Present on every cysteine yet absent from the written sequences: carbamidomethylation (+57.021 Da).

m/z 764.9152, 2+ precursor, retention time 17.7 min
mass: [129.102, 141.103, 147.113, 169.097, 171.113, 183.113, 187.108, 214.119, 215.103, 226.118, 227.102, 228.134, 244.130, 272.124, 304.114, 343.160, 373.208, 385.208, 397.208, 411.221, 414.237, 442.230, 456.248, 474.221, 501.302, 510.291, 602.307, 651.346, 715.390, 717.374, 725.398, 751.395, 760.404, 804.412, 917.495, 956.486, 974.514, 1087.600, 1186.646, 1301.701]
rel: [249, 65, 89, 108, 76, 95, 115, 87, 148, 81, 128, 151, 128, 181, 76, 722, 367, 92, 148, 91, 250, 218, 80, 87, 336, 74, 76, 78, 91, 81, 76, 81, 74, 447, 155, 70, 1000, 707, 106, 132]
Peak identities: y(1)-H2O (129.102), y(1) (147.113), internal LG (171.113), internal VD-CO (187.108), internal VD (215.103), internal PE (227.102), b(3) (228.134), internal DK (244.130), internal GVD (272.124), internal STD (304.114), b(4) (343.160), y(3) (373.208), internal DVLG (385.208), a(5) (414.237), b(5) (442.230), y(4) (501.302), y(12)²⁺ (651.346), y(6) (717.374), y(7) (804.412), y(8) (917.495), y(9) (974.514), y(10) (1087.600), y(12) (1301.701)
Best hit: AGVDVLGISTDKPEK
How sure: 99%
PTMs: none
Chemical formula: C66H113N17O24
Calculated mass: 1527.8144 Da
Mass error: +0.9 ppm
Share of listed intensity explained: 80%
Cleavages seen: 10 of 14
Protein match: Putative peroxiredoxin bcp (bcp, P0AE54)
Location: 63-77
Species: Escherichia coli
Precursor neutral mass: 1527.816 Da

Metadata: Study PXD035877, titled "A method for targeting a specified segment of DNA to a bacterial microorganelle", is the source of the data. This sample is of Escherichia coli origin. The sample: strain: JW0336 (Keio collection, lacI deletion); material: affinity-purified Pdu microcompartments; treatment: L-arabinose induction; dose: 0.4% L-arabinose; time: 1 h induction; medium: M9 minimal medium with 0.2% glucose; extract: SDS-PAGE gel band tryptic digest; method: nanoLC C18, solariX XR FT-ICR, HCD MS/MS. Cleavage enzyme: trypsin. Peptides were fragmented with HCD.